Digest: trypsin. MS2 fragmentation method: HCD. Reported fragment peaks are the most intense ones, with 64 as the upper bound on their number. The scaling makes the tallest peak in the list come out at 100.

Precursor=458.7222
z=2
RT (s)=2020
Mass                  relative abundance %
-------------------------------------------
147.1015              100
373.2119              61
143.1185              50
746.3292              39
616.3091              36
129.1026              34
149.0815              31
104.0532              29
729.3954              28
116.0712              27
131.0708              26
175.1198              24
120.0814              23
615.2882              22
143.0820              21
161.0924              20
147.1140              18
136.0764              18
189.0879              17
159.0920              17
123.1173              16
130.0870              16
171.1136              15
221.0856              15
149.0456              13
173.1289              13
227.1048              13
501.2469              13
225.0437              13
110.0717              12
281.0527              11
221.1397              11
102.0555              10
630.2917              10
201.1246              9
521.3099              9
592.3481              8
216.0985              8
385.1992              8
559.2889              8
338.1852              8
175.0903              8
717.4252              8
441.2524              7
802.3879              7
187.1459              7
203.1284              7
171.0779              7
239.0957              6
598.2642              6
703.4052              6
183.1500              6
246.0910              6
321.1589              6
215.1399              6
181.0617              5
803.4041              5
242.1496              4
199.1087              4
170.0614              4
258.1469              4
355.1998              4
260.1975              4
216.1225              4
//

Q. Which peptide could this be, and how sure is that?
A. GIMNYYR, probability 99%

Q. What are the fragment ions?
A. 143.1185 is a2; 746.3292 is y5; 104.0532 is imm(M); 175.1198 is y1; 615.2882 is y4; 136.0764 is imm(Y); 171.1136 is b2; 501.2469 is y3; 338.1852 is y2; 598.2642 is y4-NH3; 321.1589 is y2-NH3